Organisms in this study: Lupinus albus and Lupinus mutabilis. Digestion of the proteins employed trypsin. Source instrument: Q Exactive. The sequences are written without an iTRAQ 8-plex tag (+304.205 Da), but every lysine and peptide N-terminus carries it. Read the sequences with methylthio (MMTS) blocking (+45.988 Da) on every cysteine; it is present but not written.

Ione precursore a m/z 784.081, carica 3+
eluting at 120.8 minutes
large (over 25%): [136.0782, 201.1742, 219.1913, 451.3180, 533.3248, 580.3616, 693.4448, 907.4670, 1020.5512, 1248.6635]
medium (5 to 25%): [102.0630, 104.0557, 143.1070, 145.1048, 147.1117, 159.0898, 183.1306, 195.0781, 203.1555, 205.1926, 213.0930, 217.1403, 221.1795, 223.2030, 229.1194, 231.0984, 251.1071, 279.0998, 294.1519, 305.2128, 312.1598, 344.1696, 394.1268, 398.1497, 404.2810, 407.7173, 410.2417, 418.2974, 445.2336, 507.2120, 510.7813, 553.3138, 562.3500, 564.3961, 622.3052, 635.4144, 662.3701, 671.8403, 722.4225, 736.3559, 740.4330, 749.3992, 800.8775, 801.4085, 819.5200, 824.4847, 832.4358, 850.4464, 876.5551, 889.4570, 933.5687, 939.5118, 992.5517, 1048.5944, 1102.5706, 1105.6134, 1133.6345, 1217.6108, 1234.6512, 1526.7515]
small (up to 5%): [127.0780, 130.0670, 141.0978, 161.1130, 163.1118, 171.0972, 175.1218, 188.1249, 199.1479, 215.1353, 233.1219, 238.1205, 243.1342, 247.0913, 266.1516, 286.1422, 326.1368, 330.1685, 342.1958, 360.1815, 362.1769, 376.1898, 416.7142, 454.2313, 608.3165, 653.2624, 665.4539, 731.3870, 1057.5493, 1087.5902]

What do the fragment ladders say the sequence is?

The precursor sits at m/z 784.081 with charge 3+, so the neutral mass is 2349.221 Da.

y ladder (C-terminus first), start = water + proton (19.018):
y1 451.3180: +432.3002 = K(+304.21)
y2 580.3616: +129.0436 = E
y3 693.4448: +113.0832 = L/I
y4 824.4847: +131.0399 = M
y5 939.5118: +115.0271 = D
y6 1102.5706: +163.0588 = Y
y7 1217.6108: +115.0402 = D
Between the last y ion and the whole peptide (MH+): 1132.62 = an unresolved gap

In the b series, reading runs from the N-terminus and begins at a proton (1.007):
b1 418.2974: +417.2901 = L/I with the terminal +304.21
b2 533.3248: +115.0274 = D
b3 662.3701: +129.0453 = E
b4 749.3992: +87.0291 = S
b5 850.4464: +101.0472 = T
b6 907.4670: +57.0206 = G
b7 1020.5512: +113.0842 = L/I
b8 1133.6345: +113.0833 = L/I
b9 1248.6635: +115.0290 = D
b11 1526.7515: +278.0880 = perhaps D + Y, or M + M(+15.99) (order unknown)

The peptide comes out as LDESTGLIDYDMLEK, calculated mass 2349.224 Da. Note that the steps do not separate L from I.

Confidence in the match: secure, 99%
Identified fragments:
y1 +K 451.32
y2 +E 580.36
y3 +L 693.44
y4 +M 824.48
y5 +D 939.51
y6 +Y 1102.57
y7 +D 1217.61
b1 +L 418.30
b2 +D 533.32
b3 +E 662.37
b4 +S 749.40
b5 +T 850.45
b6 +G 907.47
b7 +L 1020.55
b8 +I 1133.63
b9 +D 1248.66
b11 +YD 1526.75
y2-H2O 562.35
b4-H2O 731.39
b5-H2O 832.44
b6-H2O 889.46
a7 992.55
int(ID) 229.12
int(LE) 243.13
int(DY) 279.10
int(DYD) 394.13
int(IDYD) 507.21
Imm-Y 136.08
whole tag 305.21